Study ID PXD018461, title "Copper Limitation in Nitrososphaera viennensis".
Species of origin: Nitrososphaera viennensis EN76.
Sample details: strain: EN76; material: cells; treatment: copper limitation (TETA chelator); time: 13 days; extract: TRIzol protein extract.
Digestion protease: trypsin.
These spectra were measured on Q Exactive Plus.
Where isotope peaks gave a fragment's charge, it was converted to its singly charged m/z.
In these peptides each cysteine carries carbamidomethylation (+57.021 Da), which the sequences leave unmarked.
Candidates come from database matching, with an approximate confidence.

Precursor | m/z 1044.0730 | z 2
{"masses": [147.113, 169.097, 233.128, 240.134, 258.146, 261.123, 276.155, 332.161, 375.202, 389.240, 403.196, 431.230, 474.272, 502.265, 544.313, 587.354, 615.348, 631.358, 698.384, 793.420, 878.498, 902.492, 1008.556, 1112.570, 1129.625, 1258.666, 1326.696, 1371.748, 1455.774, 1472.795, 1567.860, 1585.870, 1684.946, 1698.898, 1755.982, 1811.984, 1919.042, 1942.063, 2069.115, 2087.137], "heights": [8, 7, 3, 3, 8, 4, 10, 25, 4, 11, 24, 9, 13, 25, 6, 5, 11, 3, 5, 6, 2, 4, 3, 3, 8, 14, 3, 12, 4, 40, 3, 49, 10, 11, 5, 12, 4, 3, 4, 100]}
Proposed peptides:
1. APYAVITLENIRDEIIEK | very high, 99%
PTMs: none | Formula: C94H155N23O30 | Mass error: +0.2 ppm | Bonds covered: 15 of 17 | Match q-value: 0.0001 | Source protein: Multifunctional fusion protein (rpoA, A0A060HJ87) | Protein's organism: Nitrososphaera viennensis | Precursor neutral mass: 2086.131 Da | Residues the ladder does not order: N10-I11, R12-D13
Explained peaks:
147.113  y1
276.155  y2
389.240  y3
631.358  y5
902.492  y7
1129.625  y9
1258.666  y10
1371.748  y11
1472.795  y12
1585.870  y13
1684.946  y14
1755.982  y15
878.498  y15++
1919.042  y16
1008.556  y17++
169.097  b2
332.161  b3
403.196  b4
502.265  b5
615.348  b6
793.420  b14++
1698.898  b15
1811.984  b16
258.146  y2-H2O
1455.774  y12-NH3
1567.860  y13-H2O
698.384  b7-H2O
375.202  a4
474.272  a5
587.354  a6
2087.137  prec
233.128  internal-PY-CO
261.123  internal-PY
431.230  internal-PYAV
544.313  internal-PYAVI